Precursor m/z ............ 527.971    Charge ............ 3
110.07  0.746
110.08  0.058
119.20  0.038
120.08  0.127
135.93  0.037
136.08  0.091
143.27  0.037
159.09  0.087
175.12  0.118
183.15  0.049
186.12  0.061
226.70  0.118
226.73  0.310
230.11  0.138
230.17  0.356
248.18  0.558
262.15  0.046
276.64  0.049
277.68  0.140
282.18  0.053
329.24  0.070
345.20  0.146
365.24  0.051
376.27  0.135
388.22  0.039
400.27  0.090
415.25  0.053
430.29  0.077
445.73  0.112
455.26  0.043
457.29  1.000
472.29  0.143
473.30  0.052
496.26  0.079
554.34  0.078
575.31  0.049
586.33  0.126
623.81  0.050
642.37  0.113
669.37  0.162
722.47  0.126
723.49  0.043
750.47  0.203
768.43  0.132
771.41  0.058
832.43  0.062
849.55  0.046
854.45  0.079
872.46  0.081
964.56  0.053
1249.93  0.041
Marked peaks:
- 175.12: y(1)
- 230.17: tag ion
- 262.15: y(2)
- 329.24: b(1)
- 400.27: b(2)
- 455.26: y(4)-NH3
- 457.29: b(3)
- 472.29: y(4)
- 554.34: b(4)
- 586.33: y(5)
- 669.37: y(6)-CH4SO
- 722.47: a(6)
- 750.47: b(6)
- 768.43: y(7)-CH4SO
- 832.43: y(7)
- 849.55: b(7)
- 964.56: y(9)-CH4SO
ID: (+229.16)-VAGPPVVM(+15.99)NPISR
Reliability: 99%
Molecular formula: C67[13C]4H121N18[15N]O19S
Backbone bonds with an ion: 10 of 12
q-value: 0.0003
Measured neutral mass: 1580.891 Da

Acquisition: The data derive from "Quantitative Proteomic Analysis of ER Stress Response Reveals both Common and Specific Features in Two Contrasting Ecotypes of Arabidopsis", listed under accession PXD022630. Sample source (organism): Arabidopsis thaliana. Conditions of this sample: material: whole seedlings. Digestion was done with trypsin. Recorded with HCD fragmentation (instrument: Q Exactive).